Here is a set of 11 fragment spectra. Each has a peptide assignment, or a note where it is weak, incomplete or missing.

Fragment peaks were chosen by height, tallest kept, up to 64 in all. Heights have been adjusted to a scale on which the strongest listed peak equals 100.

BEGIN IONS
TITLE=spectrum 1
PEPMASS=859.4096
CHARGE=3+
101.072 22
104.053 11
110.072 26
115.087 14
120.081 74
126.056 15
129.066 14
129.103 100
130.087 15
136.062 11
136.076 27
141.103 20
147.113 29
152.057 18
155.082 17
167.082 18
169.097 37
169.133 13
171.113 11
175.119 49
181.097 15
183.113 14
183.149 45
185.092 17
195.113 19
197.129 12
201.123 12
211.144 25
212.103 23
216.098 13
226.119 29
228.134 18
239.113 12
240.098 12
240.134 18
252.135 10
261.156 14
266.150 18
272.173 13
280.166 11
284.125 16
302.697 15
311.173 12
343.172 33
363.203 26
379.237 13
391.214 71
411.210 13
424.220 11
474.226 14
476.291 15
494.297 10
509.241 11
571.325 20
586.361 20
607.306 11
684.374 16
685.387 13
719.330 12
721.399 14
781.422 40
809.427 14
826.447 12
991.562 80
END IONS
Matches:
#1 QQQKPTSPTKSDFS[+79.9663]LAVDNYNK (confidence 20%)
#2 QQQKPTS[+79.9663]PTKSDFSLAVDNYNK (confidence 20%)
#3 QQQKPTSPTKS[+79.9663]DFSLAVDNYNK (confidence 10%)
#4 something unlisted (confidence 50%)
These differ only in where the modification sits.
What each peak is for the leading candidate: 129.103 = y1-H2O, 120.081 = Imm-F, 147.113 = y1, 136.076 = Imm-Y, 101.072 = a1, 130.087 = y1-NH3, 261.156 = y2, 240.098 = b2-NH3, 239.113 = b2-H2O, 424.220 = y3

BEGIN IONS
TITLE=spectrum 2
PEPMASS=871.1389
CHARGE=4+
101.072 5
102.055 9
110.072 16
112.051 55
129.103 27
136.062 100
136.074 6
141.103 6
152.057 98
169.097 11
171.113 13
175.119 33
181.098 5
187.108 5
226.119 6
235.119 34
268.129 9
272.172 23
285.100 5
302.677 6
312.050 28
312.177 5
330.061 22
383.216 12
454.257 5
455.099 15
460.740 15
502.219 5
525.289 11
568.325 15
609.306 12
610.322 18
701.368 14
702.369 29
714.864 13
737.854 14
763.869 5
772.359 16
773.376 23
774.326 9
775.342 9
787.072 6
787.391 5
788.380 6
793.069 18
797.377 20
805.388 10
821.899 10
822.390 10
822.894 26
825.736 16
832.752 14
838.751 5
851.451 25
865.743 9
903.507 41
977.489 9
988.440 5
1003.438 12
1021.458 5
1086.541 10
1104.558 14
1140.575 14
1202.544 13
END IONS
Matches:
#1 KQSSTASDESVEAVSPTSSAGGTDPSS[+79.9663]PTQAAAHR (confidence 85%)
#2 something unlisted (confidence 15%)
Modified residues: phosphorylation on S27; Elemental formula: C136H222N43O62P; Calculated mass: 3480.5278 Da; Matched intensity: 18%; Stretches of unproven order: K1-S10, V11-S15, P16-D24, P25-S27, P28-Q30
What each peak is: 175.119 = y1, 851.451 = y8, 110.072 = Imm-H, 460.740 = y9-H3PO4²⁺, 1104.558 = y11-H3PO4, 1202.544 = y11, 383.216 = y3, 1003.438 = b10-H2O, 525.289 = y5, 102.055 = Imm-E, 988.440 = y20²⁺, 312.177 = y2, 502.219 = b10-H2O²⁺, 454.257 = y4, 1021.458 = b10, 101.072 = Imm-Q

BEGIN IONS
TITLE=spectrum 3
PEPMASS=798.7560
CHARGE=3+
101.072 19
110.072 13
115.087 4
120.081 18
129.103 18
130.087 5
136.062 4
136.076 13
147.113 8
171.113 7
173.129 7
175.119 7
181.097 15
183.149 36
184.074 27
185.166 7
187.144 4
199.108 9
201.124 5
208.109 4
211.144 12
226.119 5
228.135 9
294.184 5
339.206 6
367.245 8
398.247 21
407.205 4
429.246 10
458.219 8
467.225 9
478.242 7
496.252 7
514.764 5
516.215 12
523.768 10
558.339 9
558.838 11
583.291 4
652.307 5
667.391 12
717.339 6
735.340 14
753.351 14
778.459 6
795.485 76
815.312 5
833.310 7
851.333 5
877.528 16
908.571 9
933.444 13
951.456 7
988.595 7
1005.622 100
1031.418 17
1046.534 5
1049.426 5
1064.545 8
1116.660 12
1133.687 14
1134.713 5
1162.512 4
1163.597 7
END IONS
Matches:
#1 SLSHASST[+79.9663]PTLVQPIPIRPGQK (confidence 45%)
#2 SLSHASS[+79.9663]TPTLVQPIPIRPGQK (confidence 25%)
#3 SLSHAS[+79.9663]STPTLVQPIPIRPGQK (confidence 20%)
#4 SLS[+79.9663]HASSTPTLVQPIPIRPGQK (confidence 5%)
These differ only in where the modification sits.
What each peak is for the leading candidate: 1005.622 = y9, 795.485 = y7, 183.149 = internal PI-CO, 398.247 = y7²⁺, 101.072 = Imm-Q, 129.103 = y1-H2O, 1031.418 = b10-H2O, 181.097 = internal PT-H2O, 1133.687 = y10, 753.351 = b8-H3PO4, 735.340 = b14-NH3²⁺, 110.072 = Imm-H, 1116.660 = y10-NH3, 211.144 = internal PI, 516.215 = b10-H2O²⁺, 558.838 = y10-NH3²⁺, 429.246 = y4, 199.108 = internal PT, 908.571 = y8, 228.135 = internal VQ, 1064.545 = b11-H3PO4, 147.113 = y1, 367.245 = internal PIR, 496.252 = b5, 1163.597 = b12-H3PO4, 171.113 = internal PT-CO, 478.242 = b5-H2O, 173.129 = a2, 988.595 = y9-NH3, 833.310 = b8-H2O, 951.456 = b10-H3PO4, 778.459 = y7-NH3, 339.206 = internal QPI, 851.333 = b8, 201.124 = b2, 1049.426 = b10, 226.119 = internal QP, 130.087 = y1-NH3, 652.307 = b7-H2O, 407.205 = b4-H2O, 1162.512 = b11, 583.291 = b6

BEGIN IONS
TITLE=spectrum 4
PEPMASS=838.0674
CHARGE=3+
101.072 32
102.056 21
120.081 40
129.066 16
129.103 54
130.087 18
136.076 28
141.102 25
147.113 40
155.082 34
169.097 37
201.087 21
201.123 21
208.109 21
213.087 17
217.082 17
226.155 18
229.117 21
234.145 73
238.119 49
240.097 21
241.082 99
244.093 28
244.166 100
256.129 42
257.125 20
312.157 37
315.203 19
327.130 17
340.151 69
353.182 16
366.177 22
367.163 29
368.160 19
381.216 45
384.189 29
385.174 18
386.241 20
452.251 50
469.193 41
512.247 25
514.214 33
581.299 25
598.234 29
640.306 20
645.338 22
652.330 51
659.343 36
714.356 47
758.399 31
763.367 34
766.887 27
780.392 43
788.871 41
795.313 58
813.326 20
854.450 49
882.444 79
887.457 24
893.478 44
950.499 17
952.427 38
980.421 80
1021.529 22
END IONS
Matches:
#1 SSSLNRS[+79.9663]PAPGTQQQIQAEAFSK (confidence 75%)
#2 SS[+79.9663]SLNRSPAPGTQQQIQAEAFSK (confidence 10%)
#3 S[+79.9663]SSLNRSPAPGTQQQIQAEAFSK (confidence 10%)
#4 SSS[+79.9663]LNRSPAPGTQQQIQAEAFSK (confidence 5%)
These differ only in where the modification sits.
What each peak is for the leading candidate: 980.421 = b9, 882.444 = b9-H3PO4, 234.145 = y2, 795.313 = b7-NH3, 129.103 = y1-H2O, 652.330 = y6, 452.251 = y4, 238.119 = internal PGT-H2O, 714.356 = b7-H3PO4, 381.216 = y3, 893.478 = y8, 780.392 = y7, 256.129 = internal PGT, 147.113 = y1, 120.081 = Imm-F, 952.427 = a9, 763.367 = y7-NH3, 101.072 = Imm-Q, 384.189 = internal PGTQ, 244.093 = b3-H2O, 766.887 = y14²⁺, 512.247 = internal PGTQQ, 581.299 = y5, 1021.529 = y9, 645.338 = b6, 102.056 = Imm-E, 640.306 = internal PGTQQQ, 130.087 = y1-NH3

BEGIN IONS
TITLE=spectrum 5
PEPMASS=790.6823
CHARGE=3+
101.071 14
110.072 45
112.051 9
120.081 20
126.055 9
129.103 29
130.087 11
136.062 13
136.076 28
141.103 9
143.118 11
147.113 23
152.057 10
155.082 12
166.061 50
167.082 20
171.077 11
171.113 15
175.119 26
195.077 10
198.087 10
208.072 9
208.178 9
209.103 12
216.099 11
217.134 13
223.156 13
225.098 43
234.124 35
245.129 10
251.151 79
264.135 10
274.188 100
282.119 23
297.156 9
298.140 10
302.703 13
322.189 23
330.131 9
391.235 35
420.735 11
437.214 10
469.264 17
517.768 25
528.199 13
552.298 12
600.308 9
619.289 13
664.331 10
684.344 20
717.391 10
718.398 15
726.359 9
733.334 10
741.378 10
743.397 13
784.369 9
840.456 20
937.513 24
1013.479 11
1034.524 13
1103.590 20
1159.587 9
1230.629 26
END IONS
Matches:
#1 QSVDDFEGYGAPS[+79.9663]PPPKEDVR (confidence 90%)
Modified residues: phosphorylation on S13; Elemental formula: C100H149N26O39P; Calculated mass: 2369.0213 Da; Matched intensity: 32%; Stretches of unproven order: Q1-S2, V3-S13, P16-D19
What each peak is: 274.188 = y2, 136.076 = Imm-Y, 175.119 = y1, 937.513 = y8, 1103.590 = y10-H3PO4, 120.081 = Imm-F, 840.456 = y7, 469.264 = y8²⁺, 101.071 = a1, 528.199 = b5-NH3, 743.397 = y6, 552.298 = y10-H3PO4²⁺, 420.735 = y7²⁺, 216.099 = b2, 198.087 = b2-H2O, 664.331 = internal PPPKED, 298.140 = b3-NH3, 297.156 = b3-H2O, 330.131 = internal VDD, 726.359 = y14-H3PO4²⁺

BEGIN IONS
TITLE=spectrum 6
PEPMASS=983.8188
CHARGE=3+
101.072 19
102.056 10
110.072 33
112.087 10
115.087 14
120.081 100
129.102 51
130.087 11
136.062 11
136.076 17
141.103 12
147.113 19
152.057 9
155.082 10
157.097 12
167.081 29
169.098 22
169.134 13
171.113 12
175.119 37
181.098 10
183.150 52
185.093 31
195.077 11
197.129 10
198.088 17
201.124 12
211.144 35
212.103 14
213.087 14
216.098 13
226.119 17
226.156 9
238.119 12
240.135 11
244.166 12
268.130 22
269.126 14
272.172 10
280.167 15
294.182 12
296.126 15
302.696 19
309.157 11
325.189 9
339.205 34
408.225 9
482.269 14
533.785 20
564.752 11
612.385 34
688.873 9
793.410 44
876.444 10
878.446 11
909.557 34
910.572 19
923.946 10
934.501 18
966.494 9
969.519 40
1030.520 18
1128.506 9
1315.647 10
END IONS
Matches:
#1 KLGHSEFGLPIQSAAPSTPGT[+79.9663]PVDSTFK (confidence 90%)
Modified residues: phosphorylation on T21; Elemental formula: C129H202N33O44P; Calculated mass: 2948.4321 Da; Matched intensity: 41%; Stretches of unproven order: K1-L9, I11-T18, P19-T21, P22-D24, S25-T26
What each peak is: 120.081 = Imm-F, 129.102 = y1-H2O, 793.410 = y7, 969.519 = b9, 339.205 = internal PIQ, 110.072 = Imm-H, 533.785 = b10²⁺, 101.072 = Imm-Q, 147.113 = y1, 1030.520 = y10-H3PO4, 482.269 = y4, 141.103 = b3-H2O²⁺, 294.182 = y2, 240.135 = internal AAP, 130.087 = y1-NH3, 564.752 = y10²⁺, 1315.647 = y13-H3PO4, 876.444 = y8-H3PO4, 102.056 = Imm-E, 688.873 = b13-H2O²⁺, 1128.506 = y10

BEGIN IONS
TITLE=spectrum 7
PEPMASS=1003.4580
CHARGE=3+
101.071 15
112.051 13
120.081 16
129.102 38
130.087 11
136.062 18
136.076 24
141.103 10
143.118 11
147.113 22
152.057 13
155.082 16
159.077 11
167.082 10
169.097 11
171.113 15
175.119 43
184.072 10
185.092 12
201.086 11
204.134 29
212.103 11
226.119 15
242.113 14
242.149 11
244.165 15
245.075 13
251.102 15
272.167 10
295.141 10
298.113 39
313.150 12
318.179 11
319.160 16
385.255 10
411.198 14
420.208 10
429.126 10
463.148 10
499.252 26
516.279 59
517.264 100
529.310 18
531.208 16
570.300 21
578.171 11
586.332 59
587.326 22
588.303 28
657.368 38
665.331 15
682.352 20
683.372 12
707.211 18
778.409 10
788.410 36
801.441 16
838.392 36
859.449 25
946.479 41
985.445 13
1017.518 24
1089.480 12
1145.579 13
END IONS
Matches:
#1 NNS[+79.9663]ITGLIQQPSPGSSSDQASAMAGPSAVR (confidence 60%)
#2 NNSIT[+79.9663]GLIQQPSPGSSSDQASAMAGPSAVR (confidence 15%)
#3 NNSITGLIQQPS[+79.9663]PGSSSDQASAMAGPSAVR (confidence 15%)
These differ only in where the modification sits.
What each peak is for the leading candidate: 586.332 = y6, 175.119 = y1, 946.479 = y10, 298.113 = b3-H3PO4, 657.368 = y7, 838.392 = y18²⁺, 788.410 = y8, 859.449 = y9, 1017.518 = y11, 682.352 = b7-H3PO4, 529.310 = y5, 531.208 = internal PGSSSD, 226.119 = internal AGP, 101.071 = Imm-Q, 242.113 = internal SPG, 411.198 = b4-H3PO4, 1145.579 = y12, 313.150 = internal QPS, 295.141 = internal QPS-H2O

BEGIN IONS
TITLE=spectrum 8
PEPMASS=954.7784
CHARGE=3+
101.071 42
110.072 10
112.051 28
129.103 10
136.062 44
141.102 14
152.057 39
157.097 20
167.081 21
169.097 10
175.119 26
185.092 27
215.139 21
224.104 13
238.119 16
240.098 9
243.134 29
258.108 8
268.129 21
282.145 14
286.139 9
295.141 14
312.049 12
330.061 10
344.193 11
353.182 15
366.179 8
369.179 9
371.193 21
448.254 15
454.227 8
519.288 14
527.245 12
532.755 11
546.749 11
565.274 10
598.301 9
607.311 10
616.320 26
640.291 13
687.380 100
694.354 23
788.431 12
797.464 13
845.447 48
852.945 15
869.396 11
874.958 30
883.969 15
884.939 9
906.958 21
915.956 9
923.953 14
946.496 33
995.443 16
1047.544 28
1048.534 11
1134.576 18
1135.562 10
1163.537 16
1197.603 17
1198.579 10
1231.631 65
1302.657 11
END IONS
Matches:
#1 IEQPPSATGESAAGS[+79.9663]PAPSTTGTPAASSVR (confidence 60%)
#2 IEQPPSAT[+79.9663]GESAAGSPAPSTTGTPAASSVR (confidence 10%)
#3 IEQPPSATGES[+79.9663]AAGSPAPSTTGTPAASSVR (confidence 10%)
#4 something unlisted (confidence 20%)
These differ only in where the modification sits.
What each peak is for the leading candidate: 687.380 = y7, 1231.631 = y13, 845.447 = y9, 101.071 = Imm-Q, 946.496 = y10, 243.134 = b2, 1047.544 = y11, 185.092 = internal PS, 175.119 = y1, 616.320 = y13²⁺, 167.081 = internal PS-H2O, 268.129 = internal PST-H2O, 215.139 = a2, 371.193 = b3, 157.097 = internal PS-CO, 1134.576 = y12, 448.254 = y4, 353.182 = b3-H2O, 519.288 = y5, 141.102 = internal PA-CO, 282.145 = internal PPS, 788.431 = y8, 344.193 = y7²⁺, 1302.657 = y14, 169.097 = internal PA, 607.311 = y13-H2O²⁺, 240.098 = internal EQ-H2O, 286.139 = internal PST, 454.227 = internal PPSAT, 258.108 = internal EQ

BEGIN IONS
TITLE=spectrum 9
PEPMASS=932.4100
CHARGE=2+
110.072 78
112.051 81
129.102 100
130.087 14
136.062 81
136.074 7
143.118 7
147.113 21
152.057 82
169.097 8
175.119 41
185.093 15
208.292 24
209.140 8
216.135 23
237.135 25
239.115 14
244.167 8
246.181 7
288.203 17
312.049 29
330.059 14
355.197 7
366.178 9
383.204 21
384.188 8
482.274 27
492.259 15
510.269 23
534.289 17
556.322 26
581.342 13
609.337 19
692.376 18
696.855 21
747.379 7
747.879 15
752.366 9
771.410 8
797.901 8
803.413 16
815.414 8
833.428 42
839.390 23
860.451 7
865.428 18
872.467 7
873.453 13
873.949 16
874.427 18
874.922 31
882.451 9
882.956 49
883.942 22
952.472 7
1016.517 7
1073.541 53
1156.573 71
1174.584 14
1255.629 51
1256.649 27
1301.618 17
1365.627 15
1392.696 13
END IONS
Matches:
#1 QGSKS[+79.9663]SEQLSSMSGGSVK (confidence 55%)
#2 QGSKSS[+79.9663]EQLSSMSGGSVK (confidence 35%)
These differ only in where the modification sits.
What each peak is for the leading candidate: 129.102 = y1-H2O, 839.390 = y9, 147.113 = y1, 383.204 = b4-H2O, 534.289 = y6, 1365.627 = y14-H3PO4, 130.087 = y1-NH3, 752.366 = y8, 384.188 = b4-NH3, 747.379 = y15-H3PO4²⁺, 952.472 = y10, 246.181 = y2

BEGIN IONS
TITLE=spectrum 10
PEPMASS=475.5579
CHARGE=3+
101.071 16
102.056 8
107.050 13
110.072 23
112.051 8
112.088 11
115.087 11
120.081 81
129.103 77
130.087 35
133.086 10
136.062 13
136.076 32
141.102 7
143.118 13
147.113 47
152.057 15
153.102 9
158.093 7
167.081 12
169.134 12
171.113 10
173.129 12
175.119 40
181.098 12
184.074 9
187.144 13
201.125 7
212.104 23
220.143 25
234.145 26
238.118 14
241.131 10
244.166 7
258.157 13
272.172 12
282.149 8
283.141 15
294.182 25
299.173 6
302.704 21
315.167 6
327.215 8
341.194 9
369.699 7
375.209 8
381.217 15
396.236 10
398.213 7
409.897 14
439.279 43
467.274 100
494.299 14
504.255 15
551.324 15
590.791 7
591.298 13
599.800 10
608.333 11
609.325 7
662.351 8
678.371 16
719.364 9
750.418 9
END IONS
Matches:
#1 TRT[+79.9663]YSQNSLFK (confidence 65%)
#2 TRTYS[+79.9663]QNSLFK (confidence 30%)
These differ only in where the modification sits.
What each peak is for the leading candidate: 120.081 = Imm-F, 129.103 = y1-H2O, 147.113 = y1, 130.087 = y1-NH3, 136.076 = Imm-Y, 294.182 = y2, 101.071 = Imm-Q, 504.255 = b4-H3PO4, 494.299 = y4, 258.157 = b2, 112.088 = Imm-R-NH3, 241.131 = b2-NH3, 341.194 = b3-H3PO4, 590.791 = b10-H3PO4²⁺, 315.167 = internal NSL

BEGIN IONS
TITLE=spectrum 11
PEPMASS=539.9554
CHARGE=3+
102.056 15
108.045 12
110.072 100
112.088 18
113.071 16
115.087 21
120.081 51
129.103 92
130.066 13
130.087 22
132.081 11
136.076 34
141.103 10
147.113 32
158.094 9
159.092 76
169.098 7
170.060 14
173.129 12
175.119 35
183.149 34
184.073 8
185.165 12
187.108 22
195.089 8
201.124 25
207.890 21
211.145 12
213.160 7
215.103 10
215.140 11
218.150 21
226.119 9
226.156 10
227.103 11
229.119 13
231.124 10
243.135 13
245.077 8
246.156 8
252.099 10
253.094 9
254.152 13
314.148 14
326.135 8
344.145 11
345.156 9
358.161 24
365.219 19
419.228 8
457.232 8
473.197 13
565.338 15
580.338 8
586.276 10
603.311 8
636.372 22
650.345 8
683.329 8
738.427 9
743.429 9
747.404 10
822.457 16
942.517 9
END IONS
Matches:
#1 IEDVEPIWASLFAK (confidence 99%)
Modified residues: none; Elemental formula: C77H116N16O22; Calculated mass: 1616.8450 Da; Matched intensity: 45%; Stretches of unproven order: I1-E2, S10-L11
What each peak is: 129.103 = y1-H2O, 159.092 = Imm-W, 120.081 = Imm-F, 147.113 = y1, 201.124 = y2-NH3, 358.161 = b3, 636.372 = y6, 130.087 = y1-NH3, 218.150 = y2, 365.219 = y3, 822.457 = y7, 565.338 = y5, 102.056 = Imm-E, 243.135 = b2, 215.140 = a2, 344.145 = internal EDV, 586.276 = b5, 345.156 = internal WAS, 683.329 = b6, 419.228 = internal ASLF, 326.135 = internal EDV-H2O, 457.232 = b4

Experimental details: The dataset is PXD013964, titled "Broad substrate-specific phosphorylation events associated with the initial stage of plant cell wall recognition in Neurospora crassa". organism=Neurospora crassa. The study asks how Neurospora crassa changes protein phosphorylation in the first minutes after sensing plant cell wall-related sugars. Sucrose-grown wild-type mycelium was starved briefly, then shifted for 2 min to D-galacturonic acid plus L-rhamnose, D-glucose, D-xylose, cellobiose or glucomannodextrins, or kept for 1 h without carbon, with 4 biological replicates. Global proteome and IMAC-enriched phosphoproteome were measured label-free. Protein digestion was performed with trypsin. Run on Q Exactive.